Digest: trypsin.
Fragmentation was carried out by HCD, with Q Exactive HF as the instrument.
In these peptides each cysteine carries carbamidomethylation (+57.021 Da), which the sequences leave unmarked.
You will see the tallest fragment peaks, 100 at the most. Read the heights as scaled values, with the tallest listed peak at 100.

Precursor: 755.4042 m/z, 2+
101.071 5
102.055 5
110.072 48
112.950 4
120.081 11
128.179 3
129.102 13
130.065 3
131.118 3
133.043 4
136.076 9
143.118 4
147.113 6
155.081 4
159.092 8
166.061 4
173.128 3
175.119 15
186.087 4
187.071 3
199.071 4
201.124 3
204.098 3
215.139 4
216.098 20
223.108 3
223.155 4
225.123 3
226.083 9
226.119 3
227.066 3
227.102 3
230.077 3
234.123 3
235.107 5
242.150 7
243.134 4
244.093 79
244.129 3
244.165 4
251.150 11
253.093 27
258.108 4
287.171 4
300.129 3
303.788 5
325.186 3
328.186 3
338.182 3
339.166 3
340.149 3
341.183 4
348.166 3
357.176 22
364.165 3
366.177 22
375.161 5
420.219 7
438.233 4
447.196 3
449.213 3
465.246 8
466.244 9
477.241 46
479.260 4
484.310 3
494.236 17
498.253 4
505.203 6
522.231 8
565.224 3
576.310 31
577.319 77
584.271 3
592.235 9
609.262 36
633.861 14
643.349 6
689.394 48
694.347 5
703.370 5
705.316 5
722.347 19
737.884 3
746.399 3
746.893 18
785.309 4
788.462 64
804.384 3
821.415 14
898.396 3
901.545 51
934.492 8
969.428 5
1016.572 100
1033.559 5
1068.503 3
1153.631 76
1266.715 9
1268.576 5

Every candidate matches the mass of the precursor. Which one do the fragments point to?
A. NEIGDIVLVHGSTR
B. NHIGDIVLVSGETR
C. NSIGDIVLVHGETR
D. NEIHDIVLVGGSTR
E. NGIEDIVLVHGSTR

Pick D, NEIHDIVLVGGSTR. Per candidate, the matched b and y ions number 8 for A, 1 for B, 1 for C, 20 for D and 2 for E.

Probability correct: 99%
Matched peaks:
102.055: imm E
110.072: imm H
175.119: y1
215.139: EI-CO internal
216.098: a2
223.155: IH-CO internal
225.123: EI-H2O internal
226.083: b2-H2O
227.066: b2-NH3
243.134: EI internal
244.093: b2
251.150: IH internal
253.093: HD internal
328.186: DIV internal
339.166: b3-H2O
340.149: b3-NH3
357.176: b3
366.177: IHD internal
420.219: y4
465.246: HDIV internal
466.244: a4
477.241: y5
479.260: IHDI internal
494.236: b4
576.310: y6
577.319: y11^2
592.235: b5-NH3
609.262: b5
633.861: y12^2
689.394: y7
694.347: a6
705.316: b6-NH3
722.347: b6
746.399: prec-H2O^2
746.893: prec-NH3^2
788.462: y8
804.384: b7-NH3
821.415: b7
901.545: y9
934.492: b8
1016.572: y10
1033.559: b9
1153.631: y11
1266.715: y12